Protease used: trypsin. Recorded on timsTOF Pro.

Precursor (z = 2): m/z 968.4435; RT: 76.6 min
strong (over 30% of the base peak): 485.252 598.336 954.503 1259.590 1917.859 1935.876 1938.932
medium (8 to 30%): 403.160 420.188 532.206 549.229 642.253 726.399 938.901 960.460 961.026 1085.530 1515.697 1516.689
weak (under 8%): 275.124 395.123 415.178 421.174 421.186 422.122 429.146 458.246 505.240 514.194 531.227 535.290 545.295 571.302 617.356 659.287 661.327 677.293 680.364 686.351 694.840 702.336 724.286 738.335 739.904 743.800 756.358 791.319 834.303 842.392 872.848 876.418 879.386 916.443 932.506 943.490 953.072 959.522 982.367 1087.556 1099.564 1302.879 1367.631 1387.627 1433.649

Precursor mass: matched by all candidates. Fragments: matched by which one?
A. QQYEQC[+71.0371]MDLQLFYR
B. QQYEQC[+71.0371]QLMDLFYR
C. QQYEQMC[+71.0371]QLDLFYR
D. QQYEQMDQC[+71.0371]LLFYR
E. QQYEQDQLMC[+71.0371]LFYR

Pick A, QQYEQC[+71.0371]MDLQLFYR.

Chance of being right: 99%
Annotated peaks:
1935.876 precursor
598.336 y4
485.252 y3
1259.590 y9
954.503 y7
726.399 y5
1516.689 y11
1085.530 y8
420.188 b3
403.160 b3-NH3
532.206 b4-NH3
549.229 b4
421.174 int(QYE)
659.287 b5-H2O
677.293 b5
834.303 b6-NH3
1387.627 y10
531.227 b4-H2O
982.367 b7